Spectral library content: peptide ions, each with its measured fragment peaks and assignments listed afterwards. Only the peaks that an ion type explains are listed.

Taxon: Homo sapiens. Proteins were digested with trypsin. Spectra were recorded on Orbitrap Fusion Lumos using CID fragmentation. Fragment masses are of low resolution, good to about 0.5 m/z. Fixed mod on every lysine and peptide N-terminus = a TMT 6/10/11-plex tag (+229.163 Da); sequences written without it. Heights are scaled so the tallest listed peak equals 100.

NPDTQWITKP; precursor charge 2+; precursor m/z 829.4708
344.14 (9.9) b1+, 473.22 (2.7) y2+, 556.11 (15.6) b3+, 574.17 (7.1) y3+, 575.17 (3.1) y3+ isotope, 687.21 (4.1) y4+, 763.39 (17.8) b9-NH3++ or b9-H2O++, 772.32 (100.0) b9++
785.18 (3.6) b5+, 786.15 (2.3) b5+ isotope, 821.14 (11.2) prec-NH3++, 873.43 (3.5) y5+, 1084.33 (2.4) b7+, 1085.40 (6.2) y7-NH3+, 1086.37 (2.2) y7-NH3+ isotope, 1102.38 (4.7) y7+
1200.37 (3.0) y8-NH3+, 1314.43 (3.1) y9+
Confidence: very high

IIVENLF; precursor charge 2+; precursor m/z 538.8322
376.07 (7.7) y3-NH3+, 456.21 (100.0) b2+, 505.04 (4.0) y4-NH3+, 529.83 (25.4) prec-H2O++, 555.21 (7.5) b3+, 556.23 (1.1) b3+ isotope, 684.15 (3.3) b4+, 798.31 (26.8) b5+
799.33 (6.5) b5+ isotope, 911.59 (10.9) b6+
Confidence: very high

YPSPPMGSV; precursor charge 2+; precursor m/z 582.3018
393.06 (10.4) y4+ or b1+, 549.26 (70.4) a3+, 559.17 (13.2) b3-H2O+, 560.29 (5.4) b3-H2O+ isotope, 573.25 (100.0) prec-H2O++, 577.13 (16.0) b3+, 587.12 (2.6) y6+, 902.32 (12.5) b6+
959.35 (6.7) b7+
Confidence: very high

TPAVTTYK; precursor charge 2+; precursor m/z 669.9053
303.19 (14.4) a1+, 331.21 (40.9) b1+, 376.16 (11.0) y1+, 499.14 (8.3) b3+, 504.78 (7.5) y7++, 539.17 (11.3) y2+, 540.21 (2.7) y2+ isotope, 598.21 (14.0) b4+
599.27 (2.7) b4+ isotope, 640.17 (13.0) y3+, 641.12 (2.7) y3+ isotope, 660.96 (70.0) prec-H2O++, 699.38 (5.7) b5+, 741.25 (26.3) y4+, 800.23 (4.1) b6+, 840.33 (10.4) y5+
911.36 (3.6) y6+, 963.31 (3.0) b7+, 1008.42 (100.0) y7+, 1009.50 (36.7) y7+ isotope
Confidence: very high